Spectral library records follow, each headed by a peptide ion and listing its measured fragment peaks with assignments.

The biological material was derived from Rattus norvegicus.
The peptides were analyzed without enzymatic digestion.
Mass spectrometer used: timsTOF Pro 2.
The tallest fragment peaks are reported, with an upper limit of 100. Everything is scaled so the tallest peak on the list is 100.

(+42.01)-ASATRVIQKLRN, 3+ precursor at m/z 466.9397
    226.124  1
    254.114  2 = b(3)-H2O
    290.105  2
    291.671  1
    298.172  1
    300.139  1
    320.678  1
    329.714  1
    340.099  2
    350.064  2
    355.219  1
    363.606  2
    370.196  1
    372.118  1
    384.227  2 = y(3)-H2O
    387.175  1
    394.107  1
    398.283  3 = internal-KLR
    399.257  2
    400.118  1
    402.240  2 = y(3)
    405.128  1
    412.224  1
    416.462  1
    417.578  2
    423.588  2
    424.234  5
    426.742  2
    429.259  3 = y(11)^3
    445.132  2
    449.215  2
    452.252  3
    452.892  2
    455.582  2
    457.524  2
    470.306  2 = internal-TRVI
    491.280  2
    501.810  2
    508.277  3
    515.286  5
    518.118  1
    520.308  2
    524.230  1
    525.830  1
    529.269  5 = b(5)
    530.334  10 = y(4)
    531.696  2
    532.108  1
    543.345  3
    548.594  1
    549.042  3
    555.837  6 = b(10)^2
    577.361  2
    577.866  6
    586.362  4
    586.859  7
    589.331  4
    591.870  2
    602.815  2
    628.335  12 = b(6)
    633.225  4
    641.349  3
    642.884  2
    651.354  2
    658.388  13 = y(5)
    661.342  3
    669.392  2
    681.817  1
    687.277  1
    691.022  1
    697.254  1
    710.217  1
    712.252  1
    713.420  2 = a(7)
    741.416  10 = b(7)
    745.400  1
    747.333  1
    771.475  7 = y(6)
    779.328  1
    785.427  1
    831.364  2
    846.369  2
    851.462  1 = b(8)-H2O
    853.460  2
    880.439  1
    885.407  1
    890.104  3
    931.416  18
    963.432  1
    992.612  1
    998.602  2
    1053.480  4
    1127.688  33 = y(9)
    1181.729  5
    1195.724  4
    1198.712  32 = y(10)
    1268.734  39 = y(11)-NH3
    1285.762  100 = y(11)
    1380.789  19
    1398.795  22 = parent
Assignment confidence: very strong

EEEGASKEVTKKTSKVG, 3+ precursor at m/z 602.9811
    231.102  1 = a(2)
    367.192  1
    370.122  1 = b(3)-H2O
    433.638  2
    485.936  2
    534.936  2
    539.301  1
    554.297  2
    563.567  3
    565.954  3
    569.304  2
    572.306  4
    581.287  2
    585.964  2
    619.362  2 = y(6)
    658.855  1 = b(12)^2
    663.717  1
    674.711  1
    710.909  3
    711.001  1
    728.896  1
    731.320  1 = b(7)
    747.461  2 = y(7)
    752.403  1
    755.721  1
    761.888  2
    767.421  2
    775.426  1
    784.435  1
    807.921  2 = b(15)-H2O^2
    810.693  1
    839.432  2 = y(16)^2
    848.519  3 = y(8)
    1181.602  5
    1203.622  6
    1204.217  11
    1291.724  3 = y(12)
    1344.764  3 = y(13)-H2O
    1356.747  1
    1362.771  2 = y(13)
    1374.700  2
    1401.698  1
    1419.807  5 = y(14)
    1471.806  3
    1473.801  1
    1474.804  2
    1548.841  12 = y(15)
    1557.795  2
    1614.885  2 = b(15)-H2O
    1615.839  3 = b(15)-NH3
    1632.836  4 = b(15)
    1731.924  6 = b(16)
    1788.909  75
    1806.930  100 = parent
Assignment confidence: very strong

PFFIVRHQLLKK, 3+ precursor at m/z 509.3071
    218.142  2
    245.127  2 = b(2)
    331.522  2
    336.636  3
    352.206  4
    369.079  3
    370.547  3
    417.478  2
    422.432  4
    426.261  2
    434.559  3
    436.499  2
    436.681  2
    440.408  3
    443.034  3
    445.256  4
    447.313  2
    452.124  2
    453.317  2
    455.849  2
    468.537  4
    488.635  3
    493.604  3
    494.734  3
    499.267  5
    500.122  3
    502.744  6
    504.765  3 = b(8)-NH3^2
    557.332  2
    565.959  3
    566.871  3
    571.639  6
    572.805  2
    573.315  3
    577.822  2
    580.745  2
    582.750  2
    585.318  4
    609.816  5
    612.372  4
    620.263  3
    626.876  3
    628.307  3
    632.407  8
    632.899  3 = y(10)-NH3^2
    634.367  7
    635.318  5
    641.540  3
    641.740  2
    644.396  3
    649.295  3
    659.364  3
    679.846  3
    691.721  2
    693.346  8
    698.907  6
    699.419  10
    715.445  15
    721.394  3
    729.407  5
    739.364  3
    740.712  5
    748.425  4
    749.295  3
    757.453  2
    766.347  3
    781.446  3
    802.496  4
    814.192  3
    826.222  2
    834.490  2
    847.439  3
    858.486  2
    900.515  2
    904.454  2
    922.584  2 = y(7)
    962.582  2
    980.639  3
    988.630  2
    1007.602  5
    1021.628  3 = y(8)
    1041.590  2
    1046.553  2
    1055.567  2
    1066.372  2
    1117.712  8 = y(9)-NH3
    1134.730  12 = y(9)
    1136.670  4
    1138.644  11 = b(9)
    1155.698  4
    1173.635  2
    1217.639  5
    1273.670  5
    1281.798  100 = y(10)
    1300.774  3
    1355.011  6
    1410.864  15
    1428.879  56 = y(11)
    1508.866  9
    1524.895  73
Assignment confidence: strong

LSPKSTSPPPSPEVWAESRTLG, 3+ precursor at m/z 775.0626
    375.172  4
    379.176  7
    391.699  5
    399.709  4 = b(8)^2
    429.205  4
    432.090  4
    439.260  4
    440.725  10
    444.210  4 = internal-AESR
    448.248  9 = b(9)^2
    497.774  4
    501.257  4 = y(9)-NH3^2
    526.287  4
    533.299  15 = y(5)
    540.285  9 = b(11)^2
    552.260  4
    559.787  4
    575.941  8
    581.966  4
    594.308  4
    601.797  4
    607.318  8
    612.248  8
    617.938  5
    653.331  18 = b(13)^2
    662.343  27 = y(6)
    676.351  9
    695.362  7
    701.378  56 = b(7)
    712.694  13
    733.380  49 = y(7)
    744.720  16
    762.325  8
    763.389  14 = y(14)^2
    795.906  11 = b(15)^2
    833.424  7
    845.945  4
    849.398  6
    851.485  4
    879.459  12
    887.650  6
    888.882  11
    900.371  5
    902.938  8
    903.329  6
    919.455  50 = y(8)
    924.438  7
    934.043  9
    939.456  4 = b(18)^2
    939.582  5
    950.436  6
    951.509  8
    955.466  4
    973.073  5
    981.934  7
    987.434  6
    995.976  4
    1003.486  5
    1012.262  5
    1020.500  7
    1033.969  8
    1046.986  14
    1050.964  12
    1061.533  29 = b(11)-H2O
    1064.025  4
    1068.025  28 = b(20)^2
    1079.563  44 = b(11)
    1081.560  6
    1091.546  6
    1105.526  8 = y(21)^2
    1108.447  6
    1122.535  6
    1145.950  7
    1147.590  4 = y(10)
    1177.624  6
    1204.585  11
    1244.604  100 = y(11)
    1250.567  8
    1287.649  16 = b(13)-H2O
    1305.664  4 = b(13)
    1331.640  4 = y(12)
    1365.716  25
    1404.778  39
    1428.676  5 = y(13)
    1622.814  49 = y(15)
    1643.871  12 = b(16)-H2O
    1661.756  8
    1737.935  17
    1748.872  7
    1790.901  6 = b(17)
    1813.833  7
    1835.847  7
    1957.871  7
    2035.017  37
    2089.062  10
    2098.051  21
    2123.061  63 = y(20)
    2305.147  44
    2309.147  27
    2324.599  35
Assignment confidence: very strong

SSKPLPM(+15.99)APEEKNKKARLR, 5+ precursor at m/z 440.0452
    132.545  2
    229.463  1
    252.137  2
    257.125  2
    305.680  1 = b(6)^2
    307.154  2
    311.231  4
    347.182  2
    366.818  4
    371.205  2
    398.258  4
    400.217  5 = b(4)
    403.225  4
    410.553  4
    424.235  5
    426.264  5 = internal-SKPL
    443.278  14 = y(7)^2
    454.254  7 = b(9)-H2O^2
    455.759  5
    465.217  4
    475.599  4
    484.265  8
    485.306  3 = a(5)
    495.265  7
    498.301  6 = y(4)-NH3
    507.824  6
    513.295  13 = b(5)
    523.297  4
    561.977  12 = y(14)^3
    584.311  6
    594.319  5
    603.330  2
    605.314  2
    607.244  4
    615.340  5
    622.296  2
    626.337  3
    650.376  5
    671.315  4
    676.891  3
    682.346  3
    691.407  3
    695.399  2
    705.318  3
    719.412  3
    726.915  4
    745.416  2
    749.409  2
    751.384  3
    753.438  3
    754.503  2 = y(6)-NH3
    761.936  12
    771.460  6
    802.467  6
    804.412  2
    811.381  2 = b(8)-NH3
    816.403  6
    821.465  2
    833.927  3 = y(14)-NH3^2
    838.415  2
    843.460  7
    868.974  2
    869.534  1
    871.492  8
    876.423  2
    885.576  2 = y(7)
    911.409  3
    940.369  2
    946.509  2 = b(17)-NH3^2
    964.434  2
    997.618  1
    1013.673  1 = y(8)
    1027.527  7
    1030.550  2
    1033.506  2
    1049.551  1
    1062.576  4
    1128.637  10
    1142.688  27 = y(9)
    1143.721  2
    1147.505  8
    1239.441  3
    1253.728  10 = y(10)-H2O
    1271.744  36 = y(10)
    1293.687  5 = b(12)-H2O
    1317.181  15
    1351.771  11 = y(11)-NH3
    1368.795  100 = y(11)
    1420.558  4
    1421.838  11 = y(12)-H2O
    1432.689  15
    1439.834  30 = y(12)
    1449.800  6
    1494.741  4
    1524.774  7
    1550.874  4
    1586.881  5 = y(13)
    1619.919  14 = y(14)-CH4SO
    1683.906  13 = y(14)
    1684.881  8
Assignment confidence: very strong